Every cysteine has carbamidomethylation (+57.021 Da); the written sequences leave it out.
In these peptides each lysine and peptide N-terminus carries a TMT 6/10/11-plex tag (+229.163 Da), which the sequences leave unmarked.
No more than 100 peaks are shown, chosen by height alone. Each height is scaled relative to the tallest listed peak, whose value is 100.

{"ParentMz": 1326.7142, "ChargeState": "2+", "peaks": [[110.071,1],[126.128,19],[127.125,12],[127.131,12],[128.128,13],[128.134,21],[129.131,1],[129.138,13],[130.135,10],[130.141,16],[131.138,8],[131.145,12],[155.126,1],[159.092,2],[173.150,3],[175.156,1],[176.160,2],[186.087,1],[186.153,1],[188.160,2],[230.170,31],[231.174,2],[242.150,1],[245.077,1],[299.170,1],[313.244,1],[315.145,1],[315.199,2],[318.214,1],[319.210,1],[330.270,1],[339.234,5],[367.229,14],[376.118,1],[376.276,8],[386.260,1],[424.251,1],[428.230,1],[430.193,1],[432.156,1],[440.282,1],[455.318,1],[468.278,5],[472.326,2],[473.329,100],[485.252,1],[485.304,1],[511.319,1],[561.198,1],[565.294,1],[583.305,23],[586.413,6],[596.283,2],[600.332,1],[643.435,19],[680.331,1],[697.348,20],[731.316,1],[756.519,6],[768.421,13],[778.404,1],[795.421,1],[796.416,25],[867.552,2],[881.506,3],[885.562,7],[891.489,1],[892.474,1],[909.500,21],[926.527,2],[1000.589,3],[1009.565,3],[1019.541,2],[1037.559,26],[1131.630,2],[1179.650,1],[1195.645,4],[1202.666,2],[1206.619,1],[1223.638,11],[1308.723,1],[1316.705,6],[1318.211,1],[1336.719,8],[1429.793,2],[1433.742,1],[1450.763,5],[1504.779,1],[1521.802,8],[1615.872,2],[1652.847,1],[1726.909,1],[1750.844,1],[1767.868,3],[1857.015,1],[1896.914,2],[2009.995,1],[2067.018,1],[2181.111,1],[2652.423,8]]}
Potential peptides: {"HTDNVIQWLNAMDEIGLPK": 0.99}
Modified residues: only the fixed ones
Formula: C113[13C]8H192N28[15N]2O34S
Theoretical neutral mass: 2651.4147 Da
Error: -0.3 ppm
Share of listed intensity explained: 95%
Backbone bonds with an ion: 18 of 18
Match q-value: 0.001
Organism: Homo sapiens
Assignments:
mz,ion
110.071,H immonium
126.128,tag reporter
127.125,tag reporter
127.131,tag reporter
128.128,tag reporter
128.134,tag reporter
129.131,tag reporter
129.138,tag reporter
130.135,tag reporter
130.141,tag reporter
131.138,tag reporter
131.145,tag reporter
159.092,W immonium
186.087,internal NA
230.170,intact tag
231.174,intact tag M+1
242.150,internal IQ
245.077,internal DE
299.170,internal LNA
315.145,internal QW
339.234,a1
367.229,b1
376.118,internal MDE
376.276,y1
428.230,internal IQW
430.193,internal TDNV
432.156,internal NAMD
440.282,a2
455.318,y2-H2O
468.278,b2
473.329,y2
485.252,internal WLNA
565.294,b3-H2O
583.305,b3
586.413,y3
643.435,y4
697.348,b4
756.519,y5
768.421,a5
778.404,b5-H2O
796.416,b5
867.552,y6-H2O
881.506,a6
885.562,y6
891.489,b6-H2O
892.474,b6-NH3
909.500,b6
1000.589,y7
1009.565,a7
1019.541,b7-H2O
1037.559,b7
1131.630,y8
1195.645,a8
1202.666,y9
1206.619,b8-NH3
1223.638,b8
1308.723,a9
1316.705,y10
1318.211,prec-NH3++
1336.719,b9
1429.793,y11
1433.742,b10-NH3
1450.763,b10
1504.779,b11-NH3
1521.802,b11
1615.872,y12
1652.847,b12
1726.909,y13-NH3
1750.844,b13-NH3
1767.868,b13
1857.015,y14
1896.914,b14
2009.995,b15
2067.018,b16
2652.423,prec

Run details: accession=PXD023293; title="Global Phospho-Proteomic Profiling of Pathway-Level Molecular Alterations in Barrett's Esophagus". Sample organism: Homo sapiens. Experimental condition: material: esophageal biopsy; multiplexed: Barrett's esophagus, paired adjacent normal and non-Barrett's control biopsies. Digestion enzyme: trypsin. Tandem mass spectra were obtained on Q Exactive HF-X. The software merged each recognised isotope cluster into one peak at charge 1.